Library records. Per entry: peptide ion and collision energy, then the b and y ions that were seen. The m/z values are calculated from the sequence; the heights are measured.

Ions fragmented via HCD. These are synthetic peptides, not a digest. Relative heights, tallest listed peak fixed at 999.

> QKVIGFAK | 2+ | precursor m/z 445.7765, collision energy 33
147.1128	889	y1
218.1499	589	y2
257.1608	30	b2
356.2292	70	b3
365.2183	200	y3
381.7473	70	y7 2+
422.2398	999	y4
535.3239	719	y5
634.3923	859	y6
744.4403	80	b7
762.4872	70	y7

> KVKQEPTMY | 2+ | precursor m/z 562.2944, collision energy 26
182.0812	440	y1
228.1707	130	b2
313.1216	470	y2
355.7134	30	b6 2+
356.2656	90	b3
406.2372	200	b7 2+
414.1693	50	y3
471.7575	999	b8 2+
484.3242	90	b4
511.2221	490	y4
613.3668	460	b5
640.2647	100	y5
710.4196	70	b6
768.3232	40	y6
811.4672	519	b7
896.4182	340	y7
942.5077	330	b8
995.4866	280	y8

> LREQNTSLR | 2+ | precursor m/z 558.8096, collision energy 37
175.1190	999	y1
270.1924	80	b2
288.2030	130	y2
375.2350	160	y3
399.2350	100	b3
476.2827	110	y4
502.2676	90	y8 2+
590.3256	160	y5
641.3365	130	b5
718.3842	230	y6
742.3842	150	b6
829.4163	380	b7
847.4268	569	y7
942.5003	150	b8

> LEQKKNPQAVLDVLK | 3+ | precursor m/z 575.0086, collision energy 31
147.1128	579	y1
243.1339	869	b2
260.1969	320	y2
359.2653	360	y3
371.1925	180	b3
474.2922	120	y4
483.7720	40	b8 2+
491.8002	290	y9 2+
519.2905	70	b9 2+
568.8248	80	b10 2+
587.3763	250	y5
625.3668	80	b11 2+
676.9166	819	y12 2+
682.8802	370	b12 2+
686.4447	170	y6
740.9459	999	y13 2+
757.4818	270	y7
788.9565	20	b14 2+
805.4672	859	y14 2+
885.5404	70	y8
966.5367	30	b8
982.5931	729	y9
1037.5739	30	b9

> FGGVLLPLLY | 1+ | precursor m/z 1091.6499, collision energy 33
182.0812	40	y1
205.0972	30	b2
262.1186	190	b3
295.1652	529	y2
361.1870	599	b4
408.2493	60	y3
474.2711	809	b5
505.3021	999	y4
587.3552	230	b6
618.3861	140	y5
684.4079	220	b7
797.4920	140	b8
910.5760	20	b9

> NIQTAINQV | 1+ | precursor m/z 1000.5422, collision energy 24
228.1343	50	b2
246.1448	40	y2
356.1928	180	b3
360.1878	130	y3
457.2405	200	b4
473.2718	120	y4
528.2776	789	b5
544.3090	180	y5
641.3617	999	b6
645.3566	290	y6
755.4046	350	b7
773.4152	240	y7
883.4632	669	b8
886.4993	30	y8

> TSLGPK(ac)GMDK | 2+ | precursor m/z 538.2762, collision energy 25
147.1128	80	y1
189.0870	270	b2
262.1397	30	y2
302.1711	50	b3
359.1925	170	b4
387.6944	110	y7 2+
444.2364	849	y8 2+
450.2017	110	y4
487.7524	100	y9 2+
620.3073	10	y5
626.3508	30	b6
717.3600	360	y6
774.3815	999	y7
887.4655	380	y8
929.4397	30	b9
974.4976	50	y9

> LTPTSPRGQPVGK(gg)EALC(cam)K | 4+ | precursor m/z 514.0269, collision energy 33
147.1128	190	y1
215.1390	659	b2
307.1435	519	y2
420.2275	240	y3
431.7262	120	y6 2+
460.2369	120	y7 2+
491.2646	380	y4
547.6227	30	y14 3+
558.2975	150	y9 2+
567.8170	260	b11 2+
581.3053	70	y15 3+
596.3276	60	b12 2+
613.6562	999	y16 3+
620.3073	440	y5
647.3388	60	y17 3+
777.4145	280	y13 2+
820.9305	599	y14 2+
862.4451	170	y6
871.4543	849	y15 2+
919.4666	629	y7
919.9807	30	y16 2+
1018.5350	60	y8
1115.5878	80	y9

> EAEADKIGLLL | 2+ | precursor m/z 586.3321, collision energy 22
132.1019	951	y1
201.0870	301	b2
245.1860	999	y2
330.1296	217	b3
358.2700	48	y3
401.1667	60	b4
415.2915	96	y4
464.2427	132	b9 2+
516.1936	60	b5
520.7848	433	b10 2+
656.4705	205	y6
757.3727	72	b7
771.4974	481	y7
842.5346	614	y8
927.4782	602	b9
971.5771	397	y9

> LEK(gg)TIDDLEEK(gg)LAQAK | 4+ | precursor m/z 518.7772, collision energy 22
147.1128	30	y1
218.1499	60	y2
243.1339	170	b2
265.6685	20	y5 2+
293.6634	50	b4 2+
344.1891	20	y8 3+
346.2085	80	y3
350.2054	110	b5 2+
381.8838	10	y9 3+
386.7374	70	y6 2+
407.7189	120	b6 2+
417.2456	270	y4
420.2261	10	y10 3+
451.2587	60	y7 2+
458.5684	50	y11 3+
465.2324	80	b7 2+
485.2718	40	b3
496.2631	60	y12 3+
514.9264	60	b11 3+
515.7800	150	y8 2+
521.7744	40	b8 2+
529.9457	20	y13 3+
530.3297	190	y5
552.6211	20	b12 3+
572.3220	180	y9 2+
586.3195	150	b4
610.6583	290	y14 3+
629.8355	250	y10 2+
650.8170	30	b10 2+
653.6725	280	y15 3+
687.3490	999	y11 2+
699.4036	60	b5
743.8910	110	y12 2+
771.8859	60	b11 2+
794.4149	40	y13 2+
814.4305	20	b6
828.4280	20	b12 2+
901.5101	30	y7
929.4575	60	b7
1030.5527	20	y8
1042.5415	10	b8

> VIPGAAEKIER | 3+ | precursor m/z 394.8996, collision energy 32
175.1190	370	y1
209.1264	10	y3 2+
213.1598	220	b2
273.1739	50	y4 2+
304.1616	190	y2
337.6952	40	y5 2+
373.2138	180	y6 2+
408.7323	210	y7 2+
417.2456	370	y3
437.2431	639	y8 2+
485.7694	999	y9 2+
545.3406	440	y4
674.3832	360	y5
745.4203	390	y6
816.4574	290	y7
873.4789	889	y8

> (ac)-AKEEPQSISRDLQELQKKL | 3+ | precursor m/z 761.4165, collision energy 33
242.1499	230	b2
260.1969	729	y2
371.1925	549	b3
388.2918	330	y3
500.2351	400	b4
516.3504	90	y4
629.4344	90	y5
642.3149	80	b11 2+
679.3936	50	y11 2+
698.8570	110	b12 2+
762.8863	110	b13 2+
779.4516	70	y13 2+
827.4076	230	b14 2+
843.4809	50	y14 2+
892.0073	999	y15 2+
956.5286	440	y16 2+
1012.0264	170	b17 2+
1021.0499	509	y17 2+
1085.0973	50	y18 2+
1283.6227	80	b11
1396.7067	160	b12
1524.7653	120	b13
1653.8079	80	b14